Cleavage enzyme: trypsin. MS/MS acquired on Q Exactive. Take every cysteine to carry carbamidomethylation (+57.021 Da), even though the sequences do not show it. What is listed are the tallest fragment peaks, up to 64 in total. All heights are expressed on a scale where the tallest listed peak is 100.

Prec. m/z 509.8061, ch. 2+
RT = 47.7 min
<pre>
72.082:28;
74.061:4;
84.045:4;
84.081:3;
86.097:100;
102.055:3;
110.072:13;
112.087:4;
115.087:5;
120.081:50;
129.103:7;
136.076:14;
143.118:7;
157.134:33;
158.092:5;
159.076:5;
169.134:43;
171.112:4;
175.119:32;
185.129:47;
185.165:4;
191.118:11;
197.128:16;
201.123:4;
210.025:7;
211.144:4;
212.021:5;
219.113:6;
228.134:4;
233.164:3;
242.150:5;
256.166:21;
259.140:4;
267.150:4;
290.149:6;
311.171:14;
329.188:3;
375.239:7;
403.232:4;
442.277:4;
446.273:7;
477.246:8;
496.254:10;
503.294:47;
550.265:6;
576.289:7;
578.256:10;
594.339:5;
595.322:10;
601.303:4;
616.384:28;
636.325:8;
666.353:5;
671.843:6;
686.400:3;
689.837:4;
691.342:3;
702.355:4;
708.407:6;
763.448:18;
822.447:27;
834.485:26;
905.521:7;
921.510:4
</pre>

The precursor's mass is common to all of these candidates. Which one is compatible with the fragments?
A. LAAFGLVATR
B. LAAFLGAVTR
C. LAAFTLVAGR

It is B, LAAFLGAVTR. Matched b and y ions per candidate: 9 for A, 11 for B and 8 for C.

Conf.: confident, 99%
Interpreted peaks:
| m/z | ion |
|---|---|
| 72.08 | Imm-V |
| 74.06 | Imm-T |
| 86.10 | Imm-L/I |
| 112.09 | Imm-R-NH3 |
| 120.08 | Imm-F |
| 143.12 | int. LG-CO |
| 157.13 | a2 |
| 158.09 | y1-NH3 |
| 171.11 | int. LG |
| 175.12 | y1 |
| 185.13 | b2 |
| 191.12 | int. AF-CO |
| 201.12 | int. VT |
| 219.11 | int. AF |
| 228.13 | int. GAV |
| 242.15 | int. LGA |
| 256.17 | b3 |
| 259.14 | y2-NH3 |
| 290.15 | int. AAF |
| 375.24 | y3 |
| 403.23 | b4 |
| 446.27 | y4 |
| 503.29 | y5 |
| 616.38 | y6 |
| 763.45 | y7 |
| 834.49 | y8 |
| 905.52 | y9 |